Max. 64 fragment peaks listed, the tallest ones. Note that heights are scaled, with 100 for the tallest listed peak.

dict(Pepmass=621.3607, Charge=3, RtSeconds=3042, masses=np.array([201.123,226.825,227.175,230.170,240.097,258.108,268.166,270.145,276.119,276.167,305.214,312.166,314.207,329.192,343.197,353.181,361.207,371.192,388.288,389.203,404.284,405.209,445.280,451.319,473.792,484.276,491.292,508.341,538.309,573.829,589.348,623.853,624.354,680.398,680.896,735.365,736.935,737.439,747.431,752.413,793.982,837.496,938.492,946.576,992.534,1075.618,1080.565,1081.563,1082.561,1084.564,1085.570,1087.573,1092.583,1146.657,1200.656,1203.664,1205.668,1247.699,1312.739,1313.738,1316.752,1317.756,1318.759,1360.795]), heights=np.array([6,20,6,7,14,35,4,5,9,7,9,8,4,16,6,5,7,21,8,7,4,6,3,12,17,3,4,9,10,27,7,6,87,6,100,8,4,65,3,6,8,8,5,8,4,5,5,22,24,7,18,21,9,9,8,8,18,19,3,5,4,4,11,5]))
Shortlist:
1) TSSIIITAEGQK(+304.21)PGR	uncertain
2) TSSILITAEGQK(+304.21)PGR	uncertain
Observed mass: 1861.060 Da
What each peak is for the first candidate:
ion	m/z
SI internal	201.123
II internal	227.175
b3-H2O	258.108
b3	276.119
cleaved tag	305.214
y3-NH3	312.166
SII internal	314.207
y3	329.192
a4	361.207
b4-H2O	371.192
b4	389.203
y5^2	445.280
y6^2	473.792
b5-H2O	484.276
y7^2	538.309
y8^2	573.829
y9^2	624.354
y10^2	680.896
y11^2	737.439
EGQK(+304.21) internal	747.431
y12^2	793.982
y13^2	837.496
y6	946.576
y7	1075.618
y8	1146.657
y9	1247.699
y10	1360.795

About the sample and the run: The sample was digested using trypsin. Measured on Orbitrap Fusion Lumos.